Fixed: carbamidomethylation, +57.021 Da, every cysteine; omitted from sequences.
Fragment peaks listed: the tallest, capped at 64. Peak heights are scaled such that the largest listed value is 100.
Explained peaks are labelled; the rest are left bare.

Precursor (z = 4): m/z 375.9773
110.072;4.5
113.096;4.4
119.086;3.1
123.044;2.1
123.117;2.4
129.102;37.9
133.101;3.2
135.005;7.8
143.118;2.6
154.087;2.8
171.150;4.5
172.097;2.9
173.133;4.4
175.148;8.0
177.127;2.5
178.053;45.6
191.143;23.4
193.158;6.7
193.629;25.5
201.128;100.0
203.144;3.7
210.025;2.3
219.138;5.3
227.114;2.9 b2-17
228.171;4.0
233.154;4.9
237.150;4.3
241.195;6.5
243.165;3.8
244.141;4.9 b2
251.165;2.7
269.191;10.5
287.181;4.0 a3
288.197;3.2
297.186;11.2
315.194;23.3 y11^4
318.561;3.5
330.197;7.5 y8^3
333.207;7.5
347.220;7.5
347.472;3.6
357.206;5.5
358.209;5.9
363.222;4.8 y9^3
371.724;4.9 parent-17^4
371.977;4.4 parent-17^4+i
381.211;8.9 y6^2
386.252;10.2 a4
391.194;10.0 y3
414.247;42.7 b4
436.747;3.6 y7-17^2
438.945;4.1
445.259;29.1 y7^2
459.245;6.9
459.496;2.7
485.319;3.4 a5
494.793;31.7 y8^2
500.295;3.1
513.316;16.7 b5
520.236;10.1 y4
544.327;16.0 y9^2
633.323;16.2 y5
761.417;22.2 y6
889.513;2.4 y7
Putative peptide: SRAVVVKKIETRD (99%)
Monoisotopic mass: 1499.8784 Da
Matched intensity: 41%
Bond coverage: 8 of 12
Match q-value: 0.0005
From protein: Keratin, type II cytoskeletal 8 (KRT8, P05787)

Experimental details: The analysed material came from Homo sapiens. Conditions of this sample: genotype: wild type. Prep note: protease digestion skipped. MS instrument: Orbitrap Exploris 480.